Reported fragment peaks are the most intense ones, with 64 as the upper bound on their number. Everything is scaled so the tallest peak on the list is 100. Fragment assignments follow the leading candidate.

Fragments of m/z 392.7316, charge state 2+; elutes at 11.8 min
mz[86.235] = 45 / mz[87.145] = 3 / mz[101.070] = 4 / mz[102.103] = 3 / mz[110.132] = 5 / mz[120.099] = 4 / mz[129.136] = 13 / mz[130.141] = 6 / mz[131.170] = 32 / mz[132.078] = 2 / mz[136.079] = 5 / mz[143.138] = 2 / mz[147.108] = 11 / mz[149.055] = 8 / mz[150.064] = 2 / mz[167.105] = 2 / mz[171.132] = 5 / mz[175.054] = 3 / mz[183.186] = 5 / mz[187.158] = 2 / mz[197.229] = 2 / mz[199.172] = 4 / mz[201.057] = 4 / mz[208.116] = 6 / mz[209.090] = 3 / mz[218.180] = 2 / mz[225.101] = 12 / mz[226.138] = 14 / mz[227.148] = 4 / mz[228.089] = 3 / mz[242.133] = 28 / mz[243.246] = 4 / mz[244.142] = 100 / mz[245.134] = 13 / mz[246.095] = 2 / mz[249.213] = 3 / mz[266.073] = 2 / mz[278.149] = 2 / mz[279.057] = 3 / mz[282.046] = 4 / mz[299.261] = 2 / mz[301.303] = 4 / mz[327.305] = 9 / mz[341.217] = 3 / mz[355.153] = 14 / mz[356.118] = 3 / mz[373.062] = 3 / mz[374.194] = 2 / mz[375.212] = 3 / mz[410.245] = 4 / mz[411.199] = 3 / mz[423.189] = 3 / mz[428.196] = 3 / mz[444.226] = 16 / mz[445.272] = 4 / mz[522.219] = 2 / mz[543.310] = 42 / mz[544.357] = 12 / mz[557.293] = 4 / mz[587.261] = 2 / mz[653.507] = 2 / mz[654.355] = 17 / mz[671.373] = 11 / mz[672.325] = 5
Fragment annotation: y1 +K 147.108; y5 543.310; y6 +Q 671.373; b3 +LQV 341.217; y2-17 227.148; y6-17 654.355; imm. Q 101.070
Shortlist:
1. LQVAEPK, 99%
Mods: none; Molecular formula: C35H61N9O11; Theoretical neutral mass: 783.4491 Da; Mass error: -0.5 ppm; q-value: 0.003; Protein: Isoform 7 of Obscurin (OBSCN, Q5VST9-7); Species: Homo sapiens; Precursor neutral mass: 783.449 Da

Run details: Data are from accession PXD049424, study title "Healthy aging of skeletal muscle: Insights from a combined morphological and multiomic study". The sample was prepared from Homo sapiens. Sample conditions: material: skeletal muscle biopsy; clinical group: healthy (no neuromuscular disorder); extract: whole tissue protein lysate, tryptic digest. Protease used: trypsin. Peptides were fragmented with HCD and the spectra were recorded on Orbitrap Fusion Lumos.